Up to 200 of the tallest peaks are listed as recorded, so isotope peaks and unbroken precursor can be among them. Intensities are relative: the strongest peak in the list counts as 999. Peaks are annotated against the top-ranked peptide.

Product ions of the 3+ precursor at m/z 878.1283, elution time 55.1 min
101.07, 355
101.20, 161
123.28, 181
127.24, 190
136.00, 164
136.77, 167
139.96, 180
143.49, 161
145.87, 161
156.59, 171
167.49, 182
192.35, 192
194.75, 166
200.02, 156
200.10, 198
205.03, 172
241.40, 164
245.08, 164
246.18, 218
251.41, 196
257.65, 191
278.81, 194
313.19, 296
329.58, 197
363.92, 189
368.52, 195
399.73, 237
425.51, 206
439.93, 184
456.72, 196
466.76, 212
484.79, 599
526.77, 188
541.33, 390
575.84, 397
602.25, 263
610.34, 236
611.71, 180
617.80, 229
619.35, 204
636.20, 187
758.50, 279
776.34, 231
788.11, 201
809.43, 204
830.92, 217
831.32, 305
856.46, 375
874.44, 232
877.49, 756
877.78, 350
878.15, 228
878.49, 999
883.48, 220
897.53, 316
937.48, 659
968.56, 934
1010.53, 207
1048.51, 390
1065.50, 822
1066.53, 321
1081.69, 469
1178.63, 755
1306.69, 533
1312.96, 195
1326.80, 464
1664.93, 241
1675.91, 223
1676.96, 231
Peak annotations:
* 101.07 = a1
* 200.10 = b2
* 246.18 = y2
* 313.19 = b3
* 399.73 = b7²⁺
* 484.79 = b9²⁺
* 541.33 = b10²⁺
* 575.84 = b11-H2O²⁺
* 619.35 = b12-H2O²⁺
* 897.53 = b8
* 968.56 = b9
* 1065.50 = y8
Peptide call: QALSREIVAISSAQLQDFDWQVK
Conf.: probable
Modifications: none; Elemental formula: C117H186N32O37; Theoretical neutral mass: 2631.3657 Da; Mass error: -1.0 ppm; Backbone bonds with an ion: 8 of 22; Protein's organism: Homo sapiens; Order not shown by the fragments: Q1-A2, S4-I7, S11-L15, Q16-Q21, V22-K23

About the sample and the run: The specimen is from Homo sapiens. Digestion enzyme: trypsin. Tandem mass spectra were obtained by HCD.